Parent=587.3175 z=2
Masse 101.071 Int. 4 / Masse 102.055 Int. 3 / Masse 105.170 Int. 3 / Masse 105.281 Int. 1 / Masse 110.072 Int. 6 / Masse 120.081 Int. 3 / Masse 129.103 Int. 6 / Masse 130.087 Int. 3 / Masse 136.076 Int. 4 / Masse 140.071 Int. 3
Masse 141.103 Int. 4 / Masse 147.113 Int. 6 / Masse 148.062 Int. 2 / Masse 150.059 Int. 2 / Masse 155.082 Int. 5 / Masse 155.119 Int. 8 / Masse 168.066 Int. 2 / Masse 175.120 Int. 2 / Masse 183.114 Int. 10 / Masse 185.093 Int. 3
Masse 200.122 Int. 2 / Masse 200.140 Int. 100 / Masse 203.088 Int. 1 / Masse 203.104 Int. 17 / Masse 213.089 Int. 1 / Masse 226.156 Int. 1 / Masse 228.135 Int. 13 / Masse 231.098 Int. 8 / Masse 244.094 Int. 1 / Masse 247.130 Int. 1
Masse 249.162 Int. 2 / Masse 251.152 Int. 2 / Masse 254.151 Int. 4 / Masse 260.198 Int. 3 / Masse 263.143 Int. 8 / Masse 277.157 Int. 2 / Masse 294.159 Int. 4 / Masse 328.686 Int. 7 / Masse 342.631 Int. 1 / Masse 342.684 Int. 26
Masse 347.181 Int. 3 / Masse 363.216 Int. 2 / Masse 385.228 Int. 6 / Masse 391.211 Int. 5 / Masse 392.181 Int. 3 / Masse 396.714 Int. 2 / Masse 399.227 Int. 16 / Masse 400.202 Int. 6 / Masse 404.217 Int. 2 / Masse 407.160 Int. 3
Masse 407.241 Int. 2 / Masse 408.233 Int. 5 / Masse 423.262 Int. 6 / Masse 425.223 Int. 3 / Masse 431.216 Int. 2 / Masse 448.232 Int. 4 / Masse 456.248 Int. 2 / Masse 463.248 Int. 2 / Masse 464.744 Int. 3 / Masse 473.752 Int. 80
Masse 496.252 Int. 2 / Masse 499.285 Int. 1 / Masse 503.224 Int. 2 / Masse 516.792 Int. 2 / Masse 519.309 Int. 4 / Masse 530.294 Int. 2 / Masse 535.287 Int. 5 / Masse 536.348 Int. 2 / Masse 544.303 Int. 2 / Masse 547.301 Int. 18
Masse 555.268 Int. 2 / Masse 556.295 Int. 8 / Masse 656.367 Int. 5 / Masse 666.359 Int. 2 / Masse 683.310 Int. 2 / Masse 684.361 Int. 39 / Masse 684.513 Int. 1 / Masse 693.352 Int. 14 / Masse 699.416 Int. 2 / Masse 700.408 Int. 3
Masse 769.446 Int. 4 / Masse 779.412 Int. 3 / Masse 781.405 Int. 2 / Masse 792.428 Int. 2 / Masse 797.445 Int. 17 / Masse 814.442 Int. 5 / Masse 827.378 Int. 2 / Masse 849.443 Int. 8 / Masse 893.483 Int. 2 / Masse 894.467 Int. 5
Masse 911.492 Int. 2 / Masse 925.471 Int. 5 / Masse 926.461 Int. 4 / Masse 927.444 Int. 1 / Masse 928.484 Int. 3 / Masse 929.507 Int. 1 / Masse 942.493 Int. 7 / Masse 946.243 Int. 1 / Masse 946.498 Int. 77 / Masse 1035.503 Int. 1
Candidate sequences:
* NIPGVHGVHIM - 99%
Chemical formula: C52H84N16O13S
Calculated monoisotopic mass: 1172.6124 Da
Precursor error: +6.8 ppm
Intensity explained: 55%
Bond coverage: 9 of 10
Measured neutral mass: 1172.620 Da
Termini: one end was not made by the enzyme
Peak labels: H immonium (110.072) | y1 (150.059) | int PG (155.082) | a2 (200.140) | b2 (228.135) | int HI (251.152) | int PGV (254.151) | y2 (263.143) | int GVH (294.159) | y6++ (347.181) | int PGVH (391.211) | y7++ (396.714) | y3 (400.202) | int GVHI (407.241) | y8++ (425.223) | int HGVH (431.216) | int PGVHG (448.232) | b9++ (456.248) | y9++ (473.752) | y10++ (530.294) | int PGVHGV (547.301) | y5 (556.295) | y6 (693.352) | y7 (792.428) | y8 (849.443) | b9-H2O (893.483) | b9-NH3 (894.467) | b9 (911.492) | y9 (946.498)

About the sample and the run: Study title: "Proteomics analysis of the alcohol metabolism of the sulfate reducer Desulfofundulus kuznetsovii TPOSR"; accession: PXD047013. Organism(s): Desulfofundulus sp. TPOSR. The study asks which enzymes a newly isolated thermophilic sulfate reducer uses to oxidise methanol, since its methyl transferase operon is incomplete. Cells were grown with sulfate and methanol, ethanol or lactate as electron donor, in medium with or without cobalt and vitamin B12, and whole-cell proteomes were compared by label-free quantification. The sample: strain: TPOSR (DSM 110707); genome: GCF_011393055.1; material: cells; treatment: methanol (20 mM) as electron donor; time: mid-exponential phase. For digestion, trypsin was used. Acquisition details: instrument Orbitrap Exploris 480, fragmentation HCD.